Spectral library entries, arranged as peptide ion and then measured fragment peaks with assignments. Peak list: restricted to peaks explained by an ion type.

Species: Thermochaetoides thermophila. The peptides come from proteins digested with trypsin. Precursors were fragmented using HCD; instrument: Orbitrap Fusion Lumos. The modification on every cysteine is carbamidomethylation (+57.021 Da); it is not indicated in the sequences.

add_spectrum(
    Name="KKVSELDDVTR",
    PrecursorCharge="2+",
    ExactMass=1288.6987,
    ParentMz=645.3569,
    ions={228.171: (6, "int(KV)"), 257.197: (19, "b2"), 356.265: (17, "b3"), 375.235: (15, "y3"), 490.262: (11, "y4"), 581.310: (31, "y10²⁺"), 605.289: (7, "y5"), 636.353: (7, "precursor-H2O²⁺"), 636.845: (22, "precursor-NH3²⁺"), 718.375: (16, "y6"), 915.479: (7, "b8"), 934.448: (87, "y8"), 1033.516: (100, "y9"), 1161.615: (10, "y10")}
)
Chance of being right: 0.99

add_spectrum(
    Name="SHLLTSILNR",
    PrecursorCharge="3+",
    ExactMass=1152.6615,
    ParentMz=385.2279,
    ions={183.113: (3, "int(SI-H2O)"), 197.103: (2, "a2"), 197.128: (2, "int(LT-H2O)"), 199.180: (4, "int(LL-CO)"), 201.123: (4, "int(SI)"), 207.088: (2, "b2-H2O"), 215.139: (2, "int(LT)"), 225.098: (51, "b2"), 227.175: (3, "int(LL)"), 228.134: (6, "int(LN)"), 251.150: (5, "int(HL)"), 272.135: (17, "y2-NH3"), 289.162: (32, "y2"), 338.182: (62, "b3"), 402.246: (100, "y3"), 423.270: (3, "a4"), 451.266: (14, "b4"), 515.329: (19, "y4"), 534.303: (10, "b5-H2O"), 552.314: (6, "b5"), 584.353: (2, "y5-H2O"), 602.362: (12, "y5"), 621.334: (9, "b6-H2O"), 639.345: (6, "b6")}
)
Chance of being right: 0.99

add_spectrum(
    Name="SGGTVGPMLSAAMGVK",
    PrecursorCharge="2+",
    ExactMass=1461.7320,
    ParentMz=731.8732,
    ions={183.112: (2, "int(TV-H2O)"), 184.071: (1, "b3-H2O"), 198.087: (4, "int(GGT-H2O)"), 201.105: (3, "int(PM-CO)"), 201.123: (2, "int(TV)"), 202.082: (9, "b3"), 216.097: (3, "int(GGT)"), 229.100: (5, "int(PM)"), 240.134: (3, "int(GTV-H2O)"), 246.181: (2, "y2"), 258.144: (2, "int(GTV)"), 275.135: (6, "a4"), 285.119: (50, "b4-H2O"), 303.130: (23, "b4"), 303.202: (7, "y3"), 315.165: (2, "int(GGTV)"), 342.183: (3, "int(PML)"), 374.203: (8, "a5"), 384.188: (22, "b5-H2O"), 399.206: (2, "int(GPML)"), 402.198: (5, "b5"), 431.224: (3, "a6"), 434.243: (11, "y4"), 441.209: (15, "b6-H2O"), 459.218: (2, "b6"), 500.252: (1, "int(PMLSA)"), 502.766: (7, "y10²⁺"), 505.280: (10, "y5"), 531.278: (3, "y11²⁺"), 571.290: (3, "int(PMLSAA)"), 576.316: (8, "y6"), 663.348: (23, "y7"), 669.303: (2, "b8-H2O"), 776.432: (18, "y8"), 907.472: (7, "y9"), 986.517: (1, "y10-H2O"), 1004.525: (56, "y10"), 1043.539: (2, "y11-H2O"), 1061.546: (100, "y11"), 1160.615: (17, "y12")}
)
Chance of being right: 0.99

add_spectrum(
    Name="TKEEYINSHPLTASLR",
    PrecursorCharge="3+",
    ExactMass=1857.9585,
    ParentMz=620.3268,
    ions={183.149: (7, "int(PL-CO)"), 201.123: (2, "int(SL)"), 202.082: (2, "int(NS)"), 211.144: (6, "int(PL)"), 212.139: (7, "b2-H2O"), 213.123: (4, "b2-NH3"), 225.099: (3, "int(SH)"), 228.135: (2, "int(IN)"), 230.150: (19, "b2"), 231.097: (2, "int(EE-CO)"), 240.134: (2, "int(KE-H2O)"), 241.081: (2, "int(EE-H2O)"), 258.144: (4, "int(KE)"), 259.092: (8, "int(EE)"), 277.155: (2, "int(YI)"), 293.113: (2, "int(EY)"), 341.183: (4, "b3-H2O"), 359.193: (9, "b3"), 375.236: (4, "y3"), 379.232: (9, "y7²⁺"), 404.144: (2, "int(EEY-H2O)"), 422.156: (7, "int(EEY)"), 438.755: (3, "y8-H2O²⁺"), 446.272: (5, "y4"), 447.762: (5, "y8²⁺"), 488.236: (2, "b4"), 491.276: (2, "y9²⁺"), 535.239: (2, "int(EEYI)"), 547.320: (17, "y5"), 548.302: (6, "y10²⁺"), 551.762: (3, "b9²⁺"), 586.644: (10, "y15³⁺"), 604.841: (9, "y11²⁺"), 614.325: (4, "precursor-H2O³⁺"), 614.657: (9, "precursor-NH3³⁺"), 660.403: (8, "y6"), 686.373: (12, "y12²⁺"), 741.890: (5, "y13-H2O²⁺"), 750.894: (19, "y13²⁺"), 757.456: (100, "y7"), 806.408: (13, "y14-H2O²⁺"), 815.414: (46, "y14²⁺"), 894.513: (11, "y8"), 947.440: (2, "b8-H2O"), 948.429: (2, "b8-NH3"), 965.460: (4, "b8"), 981.546: (12, "y9"), 1074.525: (2, "a9"), 1095.589: (15, "y10"), 1102.514: (4, "b9"), 1208.674: (5, "y11")}
)
Chance of being right: 0.99